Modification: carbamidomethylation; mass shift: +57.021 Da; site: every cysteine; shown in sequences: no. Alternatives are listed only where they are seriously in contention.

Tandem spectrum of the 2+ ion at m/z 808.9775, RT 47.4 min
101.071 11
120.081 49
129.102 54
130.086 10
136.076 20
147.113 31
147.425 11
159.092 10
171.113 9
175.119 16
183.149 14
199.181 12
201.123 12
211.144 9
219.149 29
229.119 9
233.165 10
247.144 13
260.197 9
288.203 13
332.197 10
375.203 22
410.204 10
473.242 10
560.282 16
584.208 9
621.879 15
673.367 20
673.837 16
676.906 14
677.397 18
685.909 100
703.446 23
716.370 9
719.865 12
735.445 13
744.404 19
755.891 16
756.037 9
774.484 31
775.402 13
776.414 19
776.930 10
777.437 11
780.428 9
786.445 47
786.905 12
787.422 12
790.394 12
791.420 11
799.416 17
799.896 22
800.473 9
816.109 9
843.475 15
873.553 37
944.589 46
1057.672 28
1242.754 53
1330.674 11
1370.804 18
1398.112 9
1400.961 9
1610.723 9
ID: FVQGGALAVASSLLRK [0.98]
PTMs: none
Calculated monoisotopic mass: 1615.9410 Da
Precursor error: -0.3 ppm
Matched intensity: 59%
Bond coverage: 9 of 15
What each peak is: 685.91 y14++, 129.10 y1-H2O+, 1242.75 y13+, 120.08 immonium F, 944.59 y9+, 873.55 y8+, 774.48 y7+, 147.11 y1+, 219.15 a2+, 1057.67 y10+, 703.45 y6+, 375.20 b3+, 673.37 b7+, 744.40 b8+, 677.40 y14-NH3++, 1370.80 y14+, 560.28 b6+, 843.48 b9+, 621.88 y13++, 676.91 y14-H2O++, 735.45 y15++, 247.14 b2+, 201.12 int(SL), 101.07 immonium Q, 130.09 y1-NH3+, 171.11 int(AV)

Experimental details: The sample: run type: standard. Fragmentation was done with HCD. Material: synthetic peptides.